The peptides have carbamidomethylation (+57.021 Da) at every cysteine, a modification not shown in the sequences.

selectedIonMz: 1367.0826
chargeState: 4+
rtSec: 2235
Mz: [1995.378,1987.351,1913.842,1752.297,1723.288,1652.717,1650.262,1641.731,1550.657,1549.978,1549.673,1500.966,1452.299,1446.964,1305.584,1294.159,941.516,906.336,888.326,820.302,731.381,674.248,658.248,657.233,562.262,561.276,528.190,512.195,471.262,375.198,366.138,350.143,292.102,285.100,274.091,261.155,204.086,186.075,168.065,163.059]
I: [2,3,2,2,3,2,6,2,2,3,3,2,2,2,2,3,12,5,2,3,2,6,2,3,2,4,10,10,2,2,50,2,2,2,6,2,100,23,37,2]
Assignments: ox HexNAc-2H2O 168.065, ox HexNAc-H2O 186.075, ox HexNAc 204.086, y3 261.155, ox NeuAc-H2O 274.091, b2 285.100, ox NeuAc 292.102, ox HexHexNAc 366.138, y4 375.198, y9^2 471.262, ox HexHexNAcFuc 512.195, ox Hex2HexNAc 528.190, y5 561.276, ox HexHexNAcNeuAc 657.233, y7 731.381, b7-H2O 888.326, b7 906.336, y9 941.516, Y1^2 1650.262, Y1+Fuc^2 1723.288, Y4^2 1913.842
Putative peptide: M(+15.99)HYDQSQPPYYNVTAMNVPIAVWNGGK plus an N-glycan near 2368 Da; its composition is open, taking the precursor as the M+1 isotope peak, probability 90%
Observed mass: 5464.301 Da

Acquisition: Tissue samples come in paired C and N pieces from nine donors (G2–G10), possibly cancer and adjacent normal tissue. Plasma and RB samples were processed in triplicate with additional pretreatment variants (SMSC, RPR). The protease here was trypsin. These are HCD spectra.